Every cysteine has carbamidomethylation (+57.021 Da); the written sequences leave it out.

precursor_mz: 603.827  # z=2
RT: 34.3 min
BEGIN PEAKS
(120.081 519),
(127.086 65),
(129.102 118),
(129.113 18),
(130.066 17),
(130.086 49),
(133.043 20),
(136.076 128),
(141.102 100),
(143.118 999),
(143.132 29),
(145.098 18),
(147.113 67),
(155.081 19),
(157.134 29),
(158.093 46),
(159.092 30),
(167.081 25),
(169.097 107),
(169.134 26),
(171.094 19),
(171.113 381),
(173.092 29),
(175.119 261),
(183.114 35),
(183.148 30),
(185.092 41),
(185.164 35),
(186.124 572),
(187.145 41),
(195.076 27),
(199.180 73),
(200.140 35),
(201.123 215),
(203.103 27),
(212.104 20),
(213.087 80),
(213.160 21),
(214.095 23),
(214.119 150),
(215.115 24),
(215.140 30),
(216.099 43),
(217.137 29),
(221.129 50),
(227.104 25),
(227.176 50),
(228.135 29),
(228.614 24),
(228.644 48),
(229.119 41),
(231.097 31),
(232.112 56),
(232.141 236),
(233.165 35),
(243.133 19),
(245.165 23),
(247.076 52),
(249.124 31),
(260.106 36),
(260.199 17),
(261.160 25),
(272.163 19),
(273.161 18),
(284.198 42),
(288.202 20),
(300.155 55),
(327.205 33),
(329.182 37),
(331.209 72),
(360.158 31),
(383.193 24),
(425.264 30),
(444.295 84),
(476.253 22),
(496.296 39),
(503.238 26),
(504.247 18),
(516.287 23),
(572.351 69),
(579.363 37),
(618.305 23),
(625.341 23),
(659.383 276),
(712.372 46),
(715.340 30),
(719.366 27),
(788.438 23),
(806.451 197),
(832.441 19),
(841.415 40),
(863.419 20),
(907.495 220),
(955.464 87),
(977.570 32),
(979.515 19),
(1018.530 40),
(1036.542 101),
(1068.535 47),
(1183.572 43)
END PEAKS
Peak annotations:
m/z 120.081: imm. F
m/z 129.113: imm. R
m/z 143.118: a_2
m/z 158.093: y_1-NH3
m/z 171.113: b_2
m/z 175.119: y_1
m/z 185.164: internal LV-CO
m/z 203.103: internal ET-CO
m/z 213.087: internal ET-H2O
m/z 213.160: internal LV
m/z 215.115: y_2-NH3
m/z 215.140: internal LE-CO
m/z 216.099: internal SQ
m/z 221.129: internal TF-CO
m/z 231.097: internal ET
m/z 232.141: y_2
m/z 243.133: internal LE
m/z 249.124: internal TF
m/z 272.163: a_3
m/z 300.155: b_3
m/z 329.182: internal SQL
m/z 331.209: y_3
m/z 383.193: b_4-H2O
m/z 444.295: y_4
m/z 476.253: internal FSQL
m/z 572.351: y_5
m/z 659.383: y_6
m/z 788.438: y_7-H2O
m/z 806.451: y_7
m/z 907.495: y_8
m/z 1018.530: y_9-H2O
m/z 1036.542: y_9
Putative IDs:
1. GLETFSQLVGR, 0.99
Intensity explained: 54%
Cleavages seen: 9 of 10
Species: Gallus gallus
Measured neutral mass: 1205.639 Da
Residues the ladder does not order: G1-L2

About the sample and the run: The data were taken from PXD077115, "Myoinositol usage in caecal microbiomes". In terms of species, the sample is from Gallus gallus. The sample: material: enrichment culture cell pellet from caecal digesta; treatment: 13C-labelled myo-inositol, 1 mM; dose: 1 mM; time: 8 hour incubation; medium: anaerobic minimal medium, 39 °C. The proteins underwent trypsin digestion. Tandem mass spectra were obtained on Q Exactive HF by means of HCD fragmentation.